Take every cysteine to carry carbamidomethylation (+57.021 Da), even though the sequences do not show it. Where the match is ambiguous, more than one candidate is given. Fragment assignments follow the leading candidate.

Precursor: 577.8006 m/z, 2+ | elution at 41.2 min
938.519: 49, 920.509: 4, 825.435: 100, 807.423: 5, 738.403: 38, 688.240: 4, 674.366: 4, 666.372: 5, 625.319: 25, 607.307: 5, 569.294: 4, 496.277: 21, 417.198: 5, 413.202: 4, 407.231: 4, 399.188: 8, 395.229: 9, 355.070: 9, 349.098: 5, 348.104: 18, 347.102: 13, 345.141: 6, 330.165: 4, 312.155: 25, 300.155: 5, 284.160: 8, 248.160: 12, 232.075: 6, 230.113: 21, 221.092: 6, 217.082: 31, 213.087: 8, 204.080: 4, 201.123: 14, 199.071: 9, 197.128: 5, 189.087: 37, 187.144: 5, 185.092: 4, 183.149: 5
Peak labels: {"y2 +TK": 248.16, "y3 +F": 395.23, "y4 +T": 496.28, "y5 +E": 625.32, "y6 +L": 738.40, "y7 +S": 825.44, "y8 +L": 938.52, "b2 +DT": 217.08, "b3 +L": 330.17, "b4 +S": 417.20, "y5-18": 607.31, "y7-18": 807.42, "y8-18": 920.51, "b2-18": 199.07, "b3-18": 312.16, "b4-18": 399.19, "a2": 189.09, "LS internal": 201.12}
Proposed sequence: DTLSLETFTK
Reliability: confident
Mods: none | Chemical formula: C51H83N11O19 | Calculated mass: 1153.5867 Da | Matched intensity: 73% | Protein's organism: Chaetomium thermophilum | Neutral mass: 1153.587 Da

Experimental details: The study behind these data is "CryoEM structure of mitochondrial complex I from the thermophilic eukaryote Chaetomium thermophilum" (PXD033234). Taxon: Thermochaetoides thermophila. Experimental condition: material: purified mitochondrial complex I. Protein cleavage by trypsin. For these measurements the instrument was Orbitrap Fusion Lumos and fragmentation was done by HCD.